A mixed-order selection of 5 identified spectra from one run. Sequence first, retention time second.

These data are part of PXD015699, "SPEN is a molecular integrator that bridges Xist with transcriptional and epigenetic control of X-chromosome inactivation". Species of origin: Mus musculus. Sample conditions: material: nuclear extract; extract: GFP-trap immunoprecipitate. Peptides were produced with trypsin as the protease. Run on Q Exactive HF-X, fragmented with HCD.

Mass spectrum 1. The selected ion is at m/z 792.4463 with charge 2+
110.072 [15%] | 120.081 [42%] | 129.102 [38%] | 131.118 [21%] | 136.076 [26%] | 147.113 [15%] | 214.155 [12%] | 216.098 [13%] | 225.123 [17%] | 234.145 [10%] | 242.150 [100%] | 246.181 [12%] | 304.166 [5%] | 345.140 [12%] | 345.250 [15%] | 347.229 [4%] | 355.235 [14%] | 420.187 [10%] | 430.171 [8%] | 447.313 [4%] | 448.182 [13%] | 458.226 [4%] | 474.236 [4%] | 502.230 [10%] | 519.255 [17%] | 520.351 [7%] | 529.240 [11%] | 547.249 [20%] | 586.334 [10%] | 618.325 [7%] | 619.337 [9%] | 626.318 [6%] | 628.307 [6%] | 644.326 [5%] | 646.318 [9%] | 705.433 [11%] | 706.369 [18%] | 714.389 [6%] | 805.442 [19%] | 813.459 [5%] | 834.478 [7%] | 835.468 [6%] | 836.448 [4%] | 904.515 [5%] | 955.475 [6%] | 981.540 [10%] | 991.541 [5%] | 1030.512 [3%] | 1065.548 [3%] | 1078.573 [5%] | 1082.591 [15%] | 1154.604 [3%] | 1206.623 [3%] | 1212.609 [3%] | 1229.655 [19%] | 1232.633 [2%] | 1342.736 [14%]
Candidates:
1) IQIFTFEGQFLLK	99%
What each peak is:
147.113 → y(1)
520.351 → y(4)
705.433 → y(6)
834.478 → y(7)
981.540 → y(8)
1082.591 → y(9)
1229.655 → y(10)
1342.736 → y(11)
242.150 → b(2)
355.235 → b(3)
129.102 → y(1)-H2O
225.123 → b(2)-NH3
214.155 → a(2)
120.081 → imm F
Recorded at 92.2 min

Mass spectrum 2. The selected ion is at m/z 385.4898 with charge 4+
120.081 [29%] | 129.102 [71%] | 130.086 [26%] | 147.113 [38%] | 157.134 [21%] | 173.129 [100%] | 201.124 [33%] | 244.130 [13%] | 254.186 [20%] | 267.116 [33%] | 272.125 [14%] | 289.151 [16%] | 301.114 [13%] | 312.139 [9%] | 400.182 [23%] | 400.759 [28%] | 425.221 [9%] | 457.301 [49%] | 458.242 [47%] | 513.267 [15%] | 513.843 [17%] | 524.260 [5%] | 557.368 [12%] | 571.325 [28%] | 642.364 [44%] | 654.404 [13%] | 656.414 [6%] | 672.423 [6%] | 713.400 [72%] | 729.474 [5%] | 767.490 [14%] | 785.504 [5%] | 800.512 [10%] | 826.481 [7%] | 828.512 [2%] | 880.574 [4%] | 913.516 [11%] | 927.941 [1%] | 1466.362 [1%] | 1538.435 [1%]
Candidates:
1) VGDQILLAIRGQKK	99%
What each peak is:
147.113 → y(1)
729.474 → y(6)
800.512 → y(7)
400.759 → y(7)^2+
457.301 → y(8)^2+
513.843 → y(9)^2+
272.125 → b(3)
400.182 → b(4)
513.267 → b(5)
130.086 → y(1)-NH3
129.102 → a(2)
244.130 → a(3)
301.114 → GDQ internal
Recorded at 45.9 min

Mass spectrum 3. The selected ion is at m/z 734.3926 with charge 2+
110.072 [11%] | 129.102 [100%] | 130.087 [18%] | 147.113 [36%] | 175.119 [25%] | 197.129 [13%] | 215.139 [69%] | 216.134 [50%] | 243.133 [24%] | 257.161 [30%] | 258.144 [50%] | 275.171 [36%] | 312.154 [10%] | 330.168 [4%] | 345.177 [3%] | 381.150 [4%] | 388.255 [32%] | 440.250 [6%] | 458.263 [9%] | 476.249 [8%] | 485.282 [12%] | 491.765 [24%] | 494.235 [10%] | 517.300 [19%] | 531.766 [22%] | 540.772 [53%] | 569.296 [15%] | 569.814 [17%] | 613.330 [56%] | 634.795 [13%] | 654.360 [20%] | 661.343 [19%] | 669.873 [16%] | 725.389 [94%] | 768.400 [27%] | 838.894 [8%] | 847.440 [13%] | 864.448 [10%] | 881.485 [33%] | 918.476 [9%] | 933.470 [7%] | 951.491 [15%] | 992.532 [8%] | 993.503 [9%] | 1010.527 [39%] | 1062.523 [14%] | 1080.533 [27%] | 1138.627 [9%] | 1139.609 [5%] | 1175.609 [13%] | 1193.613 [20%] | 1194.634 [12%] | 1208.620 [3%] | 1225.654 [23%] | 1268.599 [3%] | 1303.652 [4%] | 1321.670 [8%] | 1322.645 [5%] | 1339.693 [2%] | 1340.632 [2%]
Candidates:
1) ELSKELNHEIQK	99%
What each peak is:
147.113 → y(1)
275.171 → y(2)
388.255 → y(3)
517.300 → y(4)
654.360 → y(5)
768.400 → y(6)
881.485 → y(7)
1010.527 → y(8)
1138.627 → y(9)
569.814 → y(9)^2+
1225.654 → y(10)
613.330 → y(10)^2+
669.873 → y(11)^2+
243.133 → b(2)
330.168 → b(3)
458.263 → b(4)
951.491 → b(8)
476.249 → b(8)^2+
1080.533 → b(9)
540.772 → b(9)^2+
1193.613 → b(10)
1321.670 → b(11)
661.343 → b(11)^2+
129.102 → y(1)-H2O
130.087 → y(1)-NH3
257.161 → y(2)-H2O
258.144 → y(2)-NH3
993.503 → y(8)-NH3
1208.620 → y(10)-NH3
312.154 → b(3)-H2O
440.250 → b(4)-H2O
569.296 → b(5)-H2O
1062.523 → b(9)-H2O
531.766 → b(9)-H2O^2+
1175.609 → b(10)-H2O
215.139 → a(2)
725.389 → p-H2O^2+
216.134 → SK internal
345.177 → SKE internal
381.150 → NHE internal
494.235 → ELNH internal
110.072 → imm H
Recorded at 27.6 min

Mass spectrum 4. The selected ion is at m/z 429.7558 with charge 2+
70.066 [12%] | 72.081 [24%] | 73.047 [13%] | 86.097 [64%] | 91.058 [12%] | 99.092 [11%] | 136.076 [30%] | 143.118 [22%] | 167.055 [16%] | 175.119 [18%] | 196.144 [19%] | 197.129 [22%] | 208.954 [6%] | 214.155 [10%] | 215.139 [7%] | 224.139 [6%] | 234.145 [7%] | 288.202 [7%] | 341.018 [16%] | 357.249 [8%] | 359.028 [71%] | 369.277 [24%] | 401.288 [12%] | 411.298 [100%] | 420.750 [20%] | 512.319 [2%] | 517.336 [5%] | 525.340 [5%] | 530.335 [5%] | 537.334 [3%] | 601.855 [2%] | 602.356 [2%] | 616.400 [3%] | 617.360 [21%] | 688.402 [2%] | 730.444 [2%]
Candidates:
1) QLSELLR	98%
What each peak is:
175.119 → y(1)
288.202 → y(2)
401.288 → y(3)
530.335 → y(4)
617.360 → y(5)
730.444 → y(6)
512.319 → y(4)-H2O
224.139 → b(2)-H2O
214.155 → a(2)
420.750 → p-H2O^2+
86.097 → imm L/I
Recorded at 45.6 min

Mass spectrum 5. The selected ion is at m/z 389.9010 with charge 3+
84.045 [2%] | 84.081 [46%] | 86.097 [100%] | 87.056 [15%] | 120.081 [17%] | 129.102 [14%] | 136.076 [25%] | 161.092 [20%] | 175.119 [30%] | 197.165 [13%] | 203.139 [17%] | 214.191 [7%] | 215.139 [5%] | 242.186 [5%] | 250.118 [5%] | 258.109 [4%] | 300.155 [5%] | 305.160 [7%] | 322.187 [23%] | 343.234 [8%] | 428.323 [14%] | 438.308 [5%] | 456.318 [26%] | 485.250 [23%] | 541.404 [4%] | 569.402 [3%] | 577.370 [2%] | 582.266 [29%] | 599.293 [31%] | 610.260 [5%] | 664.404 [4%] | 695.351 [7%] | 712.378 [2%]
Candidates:
1) KITLLNYFR	99%
What each peak is:
175.119 → y(1)
322.187 → y(2)
485.250 → y(3)
599.293 → y(4)
712.378 → y(5)
242.186 → b(2)
343.234 → b(3)
456.318 → b(4)
569.402 → b(5)
305.160 → y(2)-NH3
582.266 → y(4)-NH3
695.351 → y(5)-NH3
438.308 → b(4)-H2O
214.191 → a(2)
428.323 → a(4)
541.404 → a(5)
215.139 → IT internal
84.081 → imm K-NH3
86.097 → imm L/I
87.056 → imm N
120.081 → imm F
136.076 → imm Y
Recorded at 57.3 min